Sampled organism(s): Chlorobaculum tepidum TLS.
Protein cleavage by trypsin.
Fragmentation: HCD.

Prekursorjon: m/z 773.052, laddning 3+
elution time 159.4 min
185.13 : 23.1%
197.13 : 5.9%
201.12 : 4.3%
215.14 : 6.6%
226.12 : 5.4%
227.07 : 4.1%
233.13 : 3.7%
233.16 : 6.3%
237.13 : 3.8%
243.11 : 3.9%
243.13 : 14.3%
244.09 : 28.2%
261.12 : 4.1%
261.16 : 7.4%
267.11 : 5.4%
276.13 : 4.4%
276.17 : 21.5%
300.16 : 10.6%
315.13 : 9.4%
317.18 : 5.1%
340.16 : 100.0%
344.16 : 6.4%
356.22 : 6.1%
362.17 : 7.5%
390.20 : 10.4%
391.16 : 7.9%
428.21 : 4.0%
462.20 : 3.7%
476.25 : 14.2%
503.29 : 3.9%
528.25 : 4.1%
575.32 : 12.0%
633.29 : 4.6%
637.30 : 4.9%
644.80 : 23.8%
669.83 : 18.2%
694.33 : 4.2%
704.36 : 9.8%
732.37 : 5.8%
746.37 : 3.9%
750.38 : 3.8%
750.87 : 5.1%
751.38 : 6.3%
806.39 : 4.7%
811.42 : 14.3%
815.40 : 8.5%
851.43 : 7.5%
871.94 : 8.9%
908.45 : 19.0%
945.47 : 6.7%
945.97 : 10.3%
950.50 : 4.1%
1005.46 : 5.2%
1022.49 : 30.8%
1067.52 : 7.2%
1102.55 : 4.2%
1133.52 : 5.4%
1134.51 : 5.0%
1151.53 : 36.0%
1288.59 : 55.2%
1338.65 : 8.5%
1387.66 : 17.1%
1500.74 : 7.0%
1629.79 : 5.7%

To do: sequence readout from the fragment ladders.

A neutral mass of 2316.134 Da follows from the precursor at m/z 773.052 with charge 3+.

y ions: C-terminus first, starting mass water plus a proton (19.018):
y2 276.17: +257.15 = a gap, perhaps E + K, or R + T
y4 476.25: +200.08 = a gap, perhaps A + E, or C + P
y5 575.32: +99.07 = V
y6 704.36: +129.04 = E
y7 851.43: +147.07 = F
y8 908.45: +57.02 = G
y9 1022.49: +114.04 = N
y10 1151.53: +129.04 = E
y11 1288.59: +137.06 = H
y12 1387.66: +99.07 = V
y13 1500.74: +113.08 = L/I
y14 1629.79: +129.05 = E
Taking the last y ion from MH+ leaves 687.35 = an unassigned stretch

Series: b; read from: N-terminus; start: a proton (1.007):
b2 185.13: +184.12 = a gap, perhaps A + L/I
b3 300.16: +115.03 = D
b4 428.21: +128.05 = Q

Joining the ladders at b 428.21 and y 1629.79: 260.15 = a gap, perhaps F + L/I

Combined: <gap 184.12>DQ<gap 260.15>ELVHENGFEV<gap 200.08><gap 257.15>. These steps give only the mass of each gap. L = Leu or Ile.

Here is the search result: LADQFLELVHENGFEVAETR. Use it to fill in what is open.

- LA: calculated 184.121, observed 184.12
- FL: calculated 260.152, observed 260.15
- AE: calculated 200.080, observed 200.08
- TR: calculated 257.149, observed 257.15
Calculated mass 2316.139 Da; observed 2316.134 Da.

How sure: very high, 99%
Peak labels: 1288.59 y11; 1151.53 y10; 1022.49 y9; 244.09 int(DQ); 644.80 y11²⁺; 185.13 b2; 276.17 y2; 908.45 y8; 1387.66 y12; 243.13 int(LE); 476.25 y4; 575.32 y5; 300.16 b3; 390.20 int(FLE); 945.97 y16²⁺ 13C; 704.36 y6; 315.13 int(ADQ); 815.40 y14²⁺; 391.16 int(DQF); 851.43 y7; 261.16 int(FL); 1500.74 y13; 945.47 y16²⁺; 215.14 int(LE-CO); 233.16 int(FL-CO); 751.38 y13²⁺ 13C; 356.22 int(LEL); 1629.79 y14; 267.11 int(HE); 1133.52 y10-H2O; 1005.46 y9-NH3; 750.87 y13²⁺; 1134.51 y10-NH3; 806.39 y14-H2O²⁺; 276.13 int(QF); 694.33 y12²⁺; 428.21 b4; 503.29 int(FLEL); 237.13 int(VH); 462.20 int(ADQF)